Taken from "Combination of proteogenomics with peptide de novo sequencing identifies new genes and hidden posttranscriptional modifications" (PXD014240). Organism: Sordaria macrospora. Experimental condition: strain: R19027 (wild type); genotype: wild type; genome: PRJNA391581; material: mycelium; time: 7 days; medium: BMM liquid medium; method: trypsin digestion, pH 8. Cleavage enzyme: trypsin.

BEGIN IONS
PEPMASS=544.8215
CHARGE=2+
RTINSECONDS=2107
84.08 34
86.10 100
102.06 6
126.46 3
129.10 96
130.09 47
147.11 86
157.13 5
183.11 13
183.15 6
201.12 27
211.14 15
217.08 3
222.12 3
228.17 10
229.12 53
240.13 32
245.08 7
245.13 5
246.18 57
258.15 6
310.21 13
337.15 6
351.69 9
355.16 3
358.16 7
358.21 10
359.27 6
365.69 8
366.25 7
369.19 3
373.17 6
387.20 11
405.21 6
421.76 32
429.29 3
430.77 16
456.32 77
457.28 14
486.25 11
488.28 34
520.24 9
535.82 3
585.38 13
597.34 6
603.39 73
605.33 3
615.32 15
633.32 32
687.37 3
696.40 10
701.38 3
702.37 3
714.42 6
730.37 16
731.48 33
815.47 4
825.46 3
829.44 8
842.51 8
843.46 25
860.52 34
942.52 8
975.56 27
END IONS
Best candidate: LDEKFPIVK
Reliability: confident, 99%
Competing matches: nothing close
Modifications: none
Error: +0.6 ppm
Intensity explained: 92%
Bonds covered: 8 of 8
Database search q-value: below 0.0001
Taxon: Sordaria macrospora
Identified fragments:
- 86.10: Imm-L/I
- 129.10: y1-H2O
- 147.11: y1
- 456.32: y4
- 603.39: y5
- 246.18: y2
- 229.12: b2
- 130.09: y1-NH3
- 860.52: y7
- 488.28: y8++
- 84.08: Imm-K-NH3
- 731.48: y6
- 633.32: b5
- 240.13: int EK-H2O
- 421.76: y7-H2O++
- 975.56: y8
- 201.12: a2
- 843.46: b7
- 430.77: y7++
- 730.37: b6
- 615.32: b5-H2O
- 211.14: int PI
- 457.28: int FPIV
- 310.21: int PIV
- 387.20: int EKF-H2O
- 486.25: b4
- 228.17: y2-H2O
- 358.21: int FPI
- 520.24: int DEKF
- 842.51: y7-H2O
- 365.69: b6++
- 942.52: b8
- 245.08: int DE
- 366.25: y6++
- 358.16: b3
- 258.15: int EK
- 102.06: Imm-E
- 405.21: int EKF
- 183.15: int PI-CO
- 373.17: int DEK
- 359.27: y3
- 245.13: int FP
- 815.47: a7
- 605.33: a5
- 355.16: int DEK-H2O
- 535.82: prec-H2O++
- 217.08: int DE-CO